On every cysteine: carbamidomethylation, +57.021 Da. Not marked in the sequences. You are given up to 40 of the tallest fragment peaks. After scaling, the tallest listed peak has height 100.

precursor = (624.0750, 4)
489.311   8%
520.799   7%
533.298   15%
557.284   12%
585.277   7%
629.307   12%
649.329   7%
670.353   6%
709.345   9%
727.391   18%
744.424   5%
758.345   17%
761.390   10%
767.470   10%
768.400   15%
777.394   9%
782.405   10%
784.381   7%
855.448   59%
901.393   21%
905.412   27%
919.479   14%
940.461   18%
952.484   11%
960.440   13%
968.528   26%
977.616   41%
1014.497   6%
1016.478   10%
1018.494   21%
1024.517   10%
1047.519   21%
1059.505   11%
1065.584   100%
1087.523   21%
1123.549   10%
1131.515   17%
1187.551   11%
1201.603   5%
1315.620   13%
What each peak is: y5 = 557.284, y7 +GL = 727.391, y9 +GA = 855.448, y10 +L = 968.528, y11 +P = 1065.584, y11++ = 533.298, b9 = 960.440, b10 +V = 1059.505, b12 +GA = 1187.551, b13 +Q = 1315.620, b12-H2O++ = 585.277
Ranking: {"NNFYGGHGIVGAQIPLGAGLAMAHK": 0.90}
Mass error: -1.5 ppm | Matched intensity: 42% | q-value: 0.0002 | From protein: Pyruvate dehydrogenase E1 component subunit alpha (PPAR00522_LOCUS11481, A0A7S0UY10) | Precursor neutral mass: 2492.271 Da
Another precursor seems to contribute: INLFEGYYAR (2+), giving y5 = 629.307, y6 = 758.345, y7 = 905.412, y8 = 1018.494

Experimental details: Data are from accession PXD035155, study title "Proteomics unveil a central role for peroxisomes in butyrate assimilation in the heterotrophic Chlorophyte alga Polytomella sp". This one is from Polytomella sp. SAG 198.80. Sample details: strain: SAG 198.80; material: cells; medium: HBP medium with butyrate (1 gC/L); time: exponential growth phase. The proteins were cleaved with trypsin. Mass spectrometer: Q Exactive HF.